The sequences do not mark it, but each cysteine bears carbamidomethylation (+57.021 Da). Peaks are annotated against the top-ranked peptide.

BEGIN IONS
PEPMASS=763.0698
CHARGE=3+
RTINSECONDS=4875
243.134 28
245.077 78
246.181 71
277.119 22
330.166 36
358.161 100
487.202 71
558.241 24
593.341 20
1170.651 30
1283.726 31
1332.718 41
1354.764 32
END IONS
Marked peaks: 246.181 [y2], 1170.651 [y10], 1283.726 [y11], 1354.764 [y12], 245.077 [b2], 358.161 [b3], 487.202 [b4], 558.241 [b5], 330.166 [a3], 243.134 [internal EL], 277.119 [internal FE]
Possible identities:
  (+27.99)-SELEAFEVALENVRPTVEVK 40%

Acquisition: Digestion: trypsin. How were the ions fragmented? By HCD.